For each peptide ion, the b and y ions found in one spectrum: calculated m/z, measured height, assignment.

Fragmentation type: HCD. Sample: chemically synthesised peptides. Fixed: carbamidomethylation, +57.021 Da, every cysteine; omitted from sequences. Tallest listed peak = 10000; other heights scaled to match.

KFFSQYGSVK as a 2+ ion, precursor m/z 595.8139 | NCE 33
mz=147.113 int=4416 (y1+)
mz=246.181 int=1077 (y2+)
mz=276.171 int=1412 (b2+)
mz=333.213 int=1001 (y3+)
mz=390.235 int=2314 (y4+)
mz=423.239 int=841 (b3+)
mz=458.232 int=199 (y8++)
mz=522.761 int=172 (b9++)
mz=553.298 int=3100 (y5+)
mz=638.330 int=467 (b5+)
mz=681.357 int=958 (y6+)
mz=768.389 int=4511 (y7+)
mz=801.393 int=716 (b6+)
mz=858.414 int=448 (b7+)
mz=915.457 int=10000 (y8+)
mz=945.446 int=1000 (b8+)
mz=1044.515 int=1261 (b9+)
mz=1062.526 int=7079 (y9+)

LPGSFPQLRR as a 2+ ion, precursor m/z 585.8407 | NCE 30
mz=175.119 int=3699 (y1+)
mz=211.144 int=936 (b2+)
mz=335.211 int=402 (y5++)
mz=408.746 int=371 (y6++)
mz=452.262 int=377 (y7++)
mz=480.772 int=1935 (y8++)
mz=502.266 int=369 (b5+)
mz=529.299 int=10000 (y9++)
mz=669.415 int=1515 (y5+)
mz=960.537 int=762 (y8+)
mz=996.562 int=1442 (b9+)

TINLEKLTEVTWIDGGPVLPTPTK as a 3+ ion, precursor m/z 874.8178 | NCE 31
mz=147.113 int=606 (y1+)
mz=215.139 int=2136 (b2+)
mz=248.160 int=497 (y2+)
mz=329.182 int=1694 (b3+)
mz=345.213 int=5566 (y3+)
mz=426.763 int=1432 (y8++)
mz=442.266 int=649 (b4+)
mz=446.261 int=646 (y4+)
mz=455.274 int=322 (y9++)
mz=521.793 int=363 (b9++)
mz=543.314 int=8457 (y5+)
mz=571.327 int=1479 (b10++)
mz=621.851 int=1270 (b11++)
mz=656.398 int=3018 (y6+)
mz=699.404 int=632 (b6+)
mz=714.890 int=174 (b12++)
mz=755.466 int=246 (y7+)
mz=812.488 int=1445 (b7+)
mz=852.519 int=3938 (y8+)
mz=909.540 int=2168 (y9+)
mz=913.535 int=939 (b8+)
mz=966.562 int=5142 (y10+)
mz=1042.578 int=1539 (b9+)
mz=1081.589 int=10000 (y11+)
mz=1141.646 int=1498 (b10+)
mz=1194.673 int=3547 (y12+)
mz=1242.694 int=2515 (b11+)
mz=1380.752 int=849 (y13+)
mz=1428.773 int=727 (b12+)
mz=1481.800 int=328 (y14+)

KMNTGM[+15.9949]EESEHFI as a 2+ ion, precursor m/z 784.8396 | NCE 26
mz=260.143 int=417 (b2+)
mz=279.170 int=1204 (y2+)
mz=374.186 int=323 (b3+)
mz=416.229 int=1476 (y3+)
mz=475.233 int=176 (b4+)
mz=545.272 int=152 (y4+)
mz=645.758 int=10000 (b11++)
mz=655.272 int=196 (y11++)
mz=679.290 int=219 (b6+)
mz=719.292 int=5898 (b12++)
mz=720.792 int=395 (y12++)
mz=761.346 int=220 (y6+)
mz=808.333 int=223 (b7+)
mz=890.389 int=187 (y7+)
mz=937.375 int=410 (b8+)
mz=1094.446 int=712 (y9+)
mz=1153.450 int=2151 (b10+)
mz=1195.494 int=318 (y10+)
mz=1290.509 int=322 (b11+)
mz=1309.536 int=601 (y11+)
mz=1440.577 int=201 (y12+)

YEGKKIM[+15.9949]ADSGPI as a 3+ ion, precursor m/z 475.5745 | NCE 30
mz=132.102 int=246 (y1+)
mz=229.155 int=3401 (y2+)
mz=286.176 int=160 (y3+)
mz=293.113 int=3772 (b2+)
mz=350.135 int=292 (b3+)
mz=469.244 int=301 (b8++)
mz=478.230 int=177 (b4+)
mz=526.758 int=634 (b9++)
mz=570.274 int=294 (b10++)
mz=598.784 int=10000 (b11++)
mz=647.311 int=201 (b12++)